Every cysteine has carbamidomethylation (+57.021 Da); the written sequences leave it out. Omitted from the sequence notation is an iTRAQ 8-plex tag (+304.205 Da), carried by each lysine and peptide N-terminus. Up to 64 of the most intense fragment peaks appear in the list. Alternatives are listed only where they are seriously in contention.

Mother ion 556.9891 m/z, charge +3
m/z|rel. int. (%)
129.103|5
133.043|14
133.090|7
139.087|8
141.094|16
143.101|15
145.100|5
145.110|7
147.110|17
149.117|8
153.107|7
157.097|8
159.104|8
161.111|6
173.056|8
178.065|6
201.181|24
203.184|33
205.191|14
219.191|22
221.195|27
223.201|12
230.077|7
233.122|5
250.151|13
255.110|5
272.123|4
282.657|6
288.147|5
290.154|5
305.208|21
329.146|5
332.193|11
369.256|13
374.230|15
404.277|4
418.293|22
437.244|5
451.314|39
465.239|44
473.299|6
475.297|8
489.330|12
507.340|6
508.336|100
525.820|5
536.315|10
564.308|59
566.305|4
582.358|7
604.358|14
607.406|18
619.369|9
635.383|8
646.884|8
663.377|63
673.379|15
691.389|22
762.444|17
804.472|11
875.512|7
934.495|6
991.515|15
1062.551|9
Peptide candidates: {"CVVVGDGAVGK": "99%"}
PTMs: only the fixed ones
Elemental formula: C58[13C]14H125N19[15N]2O21S
Explained intensity: 47%
Backbone bonds with an ion: 9 of 10
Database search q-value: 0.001
Measured neutral mass: 1667.945 Da
Order not shown by the fragments: G5-D6
Identified fragments: {"internal-VG-CO": 129.10, "C(cam) immonium": 133.04, "internal-VG": 157.10, "internal-GD": 173.06, "internal-GDG": 230.08, "internal-VGD": 272.12, "internal-VGDG": 329.15, "a1": 437.24, "y1": 451.31, "b1": 465.24, "y2": 508.34, "a2": 536.32, "b2": 564.31, "y3": 607.41, "a3": 635.38, "b3": 663.38, "b4": 762.44, "b6": 934.50, "b7": 991.52, "b8": 1062.55}

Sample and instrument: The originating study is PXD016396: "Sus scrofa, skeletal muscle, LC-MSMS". This sample is of Sus scrofa domesticus origin. Experimental condition: run type: fraction series; strain: Duroc x Landrace x Large White crossbred; material: longissimus dorsi skeletal muscle; multiplexed diets: control (1.31% lysine), lysine deficiency (0.83% lysine), lysine rescue, pooled reference; fraction: 12. Proteolysis was carried out with trypsin. Fragmentation was carried out by HCD, with Orbitrap Fusion as the instrument.